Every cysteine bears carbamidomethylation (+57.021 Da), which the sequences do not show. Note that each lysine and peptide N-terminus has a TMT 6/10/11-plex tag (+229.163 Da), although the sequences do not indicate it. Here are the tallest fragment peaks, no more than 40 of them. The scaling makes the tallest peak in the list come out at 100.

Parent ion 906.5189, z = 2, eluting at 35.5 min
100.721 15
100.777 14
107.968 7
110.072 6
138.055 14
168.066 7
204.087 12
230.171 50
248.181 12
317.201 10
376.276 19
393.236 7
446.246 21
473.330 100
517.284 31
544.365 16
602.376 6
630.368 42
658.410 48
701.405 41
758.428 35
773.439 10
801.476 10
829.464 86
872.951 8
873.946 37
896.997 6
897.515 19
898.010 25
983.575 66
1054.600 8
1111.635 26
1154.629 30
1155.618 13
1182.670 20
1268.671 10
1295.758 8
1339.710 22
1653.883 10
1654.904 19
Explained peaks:
y2: 473.330
b7: 829.464
y7: 983.575
tag ion: 230.171
y4: 658.410
b4: 630.368
b5: 701.405
b6: 758.428
b3: 517.284
b10: 1154.629
y9: 1111.635
prec-NH3²⁺: 898.010
b12: 1339.710
b2: 446.246
y10: 1182.670
y1: 376.276
prec-H2O²⁺: 897.515
y3: 544.365
b1: 317.201
b11: 1268.671
y5: 773.439
y11: 1295.758
a4: 602.376
Hits: {"SEALAGAPLDNAPK": "high, 99%"}
Modifications: only the fixed ones
Calculated monoisotopic mass: 1811.0195 Da
Mass error: +2.1 ppm
Matched intensity: 78%
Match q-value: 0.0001
Source protein: Large ribosomal subunit protein bL12m (Mrpl12, D3ZXF9)
Position in protein: 121-134
Protein's organism: Rattus norvegicus
Observed mass: 1811.023 Da
Residues the ladder does not order: P8-L9

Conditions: Sample organism: Rattus norvegicus. Cleavage enzyme: trypsin. Acquisition: HCD on Q Exactive HF.